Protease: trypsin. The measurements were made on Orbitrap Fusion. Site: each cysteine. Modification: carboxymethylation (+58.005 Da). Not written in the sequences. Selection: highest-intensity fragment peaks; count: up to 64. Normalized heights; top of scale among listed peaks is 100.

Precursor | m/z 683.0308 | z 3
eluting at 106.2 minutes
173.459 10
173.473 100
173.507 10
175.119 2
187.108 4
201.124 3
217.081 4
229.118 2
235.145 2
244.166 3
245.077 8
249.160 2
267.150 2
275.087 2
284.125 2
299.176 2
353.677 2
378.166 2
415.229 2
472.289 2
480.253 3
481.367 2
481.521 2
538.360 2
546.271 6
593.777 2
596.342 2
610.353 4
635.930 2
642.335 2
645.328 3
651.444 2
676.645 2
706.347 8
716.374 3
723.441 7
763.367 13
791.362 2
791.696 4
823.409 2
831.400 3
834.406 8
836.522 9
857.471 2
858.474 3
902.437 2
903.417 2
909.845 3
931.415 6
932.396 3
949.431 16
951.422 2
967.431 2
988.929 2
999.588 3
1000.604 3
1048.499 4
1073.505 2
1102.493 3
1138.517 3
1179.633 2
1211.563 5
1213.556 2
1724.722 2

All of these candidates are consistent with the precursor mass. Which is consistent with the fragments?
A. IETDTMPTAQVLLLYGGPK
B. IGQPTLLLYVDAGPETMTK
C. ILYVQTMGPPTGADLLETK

It is B, IGQPTLLLYVDAGPETMTK. Matches (b and y ions) = 1 for A, 13 for B and 0 for C.

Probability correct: 99%
Ion assignments: internal GPE at 284.125, b3 at 299.176, y6^2 at 353.677, internal YVD at 378.166, y4 at 480.253, internal PTLLL at 538.360, b6 at 610.353, y6 at 706.347, b7 at 723.441, y7 at 763.367, y8 at 834.406, b8 at 836.522, y9-H2O at 931.415, y9 at 949.431, b9 at 999.588, y10 at 1048.499, y11 at 1211.563